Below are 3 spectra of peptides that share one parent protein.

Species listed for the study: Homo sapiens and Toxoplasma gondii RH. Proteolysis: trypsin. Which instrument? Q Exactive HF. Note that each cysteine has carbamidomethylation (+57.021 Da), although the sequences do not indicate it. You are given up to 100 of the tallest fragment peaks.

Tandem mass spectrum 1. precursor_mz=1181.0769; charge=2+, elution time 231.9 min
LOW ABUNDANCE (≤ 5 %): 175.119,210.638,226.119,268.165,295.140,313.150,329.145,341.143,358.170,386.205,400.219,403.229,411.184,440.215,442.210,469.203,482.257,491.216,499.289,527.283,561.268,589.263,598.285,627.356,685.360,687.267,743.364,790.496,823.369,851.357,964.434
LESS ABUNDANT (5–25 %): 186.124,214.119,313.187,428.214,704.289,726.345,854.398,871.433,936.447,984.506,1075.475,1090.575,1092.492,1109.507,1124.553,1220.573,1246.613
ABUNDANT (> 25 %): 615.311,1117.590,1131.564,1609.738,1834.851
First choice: NVVDVPQSFEDFLQQPDQQK, confident, 99%
Fragment ions: 186.124 (a_2); 214.119 (b_2); 226.119 (PQ internal); 295.140 (PQS-H2O internal); 313.150 (PQS internal); 313.187 (b_3); 341.143 (QPD internal); 386.205 (y_3-NH3); 400.219 (a_4); 403.229 (y_3); 411.184 (b_4-NH3); 428.214 (b_4); 440.215 (DVPQ internal); 469.203 (QQPD internal); 499.289 (a_5); 527.283 (b_5); 589.263 (PQSFE internal); 598.285 (y_5-NH3); 615.311 (y_5); 704.289 (PQSFED internal); 726.345 (y_6-NH3); 743.364 (y_6); 854.398 (y_7-NH3); 871.433 (y_7); 984.506 (y_8); 1131.564 (y_9); 1246.613 (y_10); 1609.738 (y_13); 1834.851 (y_15)

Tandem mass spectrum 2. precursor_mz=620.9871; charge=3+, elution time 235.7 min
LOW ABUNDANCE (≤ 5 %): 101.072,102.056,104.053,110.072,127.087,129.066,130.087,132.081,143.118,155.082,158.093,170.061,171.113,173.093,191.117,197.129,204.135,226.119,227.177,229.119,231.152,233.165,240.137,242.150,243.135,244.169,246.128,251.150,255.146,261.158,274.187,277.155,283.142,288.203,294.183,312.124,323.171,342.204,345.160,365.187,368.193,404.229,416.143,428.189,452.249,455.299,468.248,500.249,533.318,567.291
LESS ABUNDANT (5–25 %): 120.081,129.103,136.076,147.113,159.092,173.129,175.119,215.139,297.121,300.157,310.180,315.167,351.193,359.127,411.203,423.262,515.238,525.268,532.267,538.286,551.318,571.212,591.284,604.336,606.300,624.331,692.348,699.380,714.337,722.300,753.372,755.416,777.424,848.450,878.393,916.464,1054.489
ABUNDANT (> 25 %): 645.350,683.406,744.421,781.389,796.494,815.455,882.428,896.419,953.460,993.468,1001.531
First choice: GPLTTVLADPDGWDLYK, confident, 99%
Fragment ions: 127.087 (a_2); 129.103 (y_1-H2O); 130.087 (y_1-NH3); 136.076 (immonium Y); 147.113 (y_1); 155.082 (b_2); 159.092 (immonium W); 310.180 (y_2); 423.262 (y_3); 452.249 (b_5-H2O); 538.286 (y_4); 551.318 (b_6-H2O); 781.389 (y_6); 896.419 (y_7); 993.468 (y_8)
Probably co-isolated: KQVVLDLLAEEVGSAYK [z=3] - 455.299 (b_4); 468.248 (y_4); 525.268 (y_5); 683.406 (b_6); 796.494 (b_7); 882.428 (y_8); 953.460 (y_9)

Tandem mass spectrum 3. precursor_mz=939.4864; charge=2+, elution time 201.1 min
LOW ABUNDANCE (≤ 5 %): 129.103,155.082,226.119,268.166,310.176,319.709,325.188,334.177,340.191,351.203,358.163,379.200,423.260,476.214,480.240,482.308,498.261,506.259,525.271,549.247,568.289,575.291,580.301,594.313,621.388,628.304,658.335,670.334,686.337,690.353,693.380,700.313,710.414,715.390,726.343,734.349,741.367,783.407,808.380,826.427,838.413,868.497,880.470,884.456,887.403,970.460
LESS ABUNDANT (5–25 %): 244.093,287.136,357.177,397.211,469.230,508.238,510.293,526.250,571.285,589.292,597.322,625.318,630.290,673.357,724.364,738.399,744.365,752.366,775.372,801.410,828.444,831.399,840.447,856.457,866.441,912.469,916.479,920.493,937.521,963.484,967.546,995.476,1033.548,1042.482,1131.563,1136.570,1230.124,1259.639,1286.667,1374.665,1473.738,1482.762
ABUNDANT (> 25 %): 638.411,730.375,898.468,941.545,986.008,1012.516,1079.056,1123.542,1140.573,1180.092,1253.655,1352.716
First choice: GPLEEVLQNPAGYSLYK, confident, 99%
Fragment ions: 129.103 (y_1-H2O); 155.082 (b_2); 226.119 (PAG internal); 268.166 (b_3); 310.176 (y_2); 358.163 (EEV internal); 379.200 (b_4-H2O); 397.211 (b_4); 423.260 (y_3); 469.230 (PLEE internal); 476.214 (PAGYS internal); 508.238 (b_5-H2O); 510.293 (y_4); 526.250 (b_5); 597.322 (a_6); 625.318 (b_6); 673.357 (y_5); 710.414 (a_7); 730.375 (y_6); 738.399 (b_7); 783.407 (y_7-H2O); 801.410 (y_7); 880.470 (y_8-H2O); 898.468 (y_8); 963.484 (b_9-NH3); 995.476 (y_9-NH3); 1012.516 (y_9); 1123.542 (y_10-NH3); 1131.563 (b_11-NH3); 1140.573 (y_10); 1253.655 (y_11); 1352.716 (y_12)

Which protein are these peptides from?
p97 protein (BN1205_055600, B9QIN9, Toxoplasma gondii).

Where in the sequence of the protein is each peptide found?
GPLEEVLQNPAGYSLYK (48-64), NVVDVPQSFEDFLQQPDQQK (627-646), GPLTTVLADPDGWDLYK (719-735).

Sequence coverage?
Together they cover 54 out of 877 residues (6%).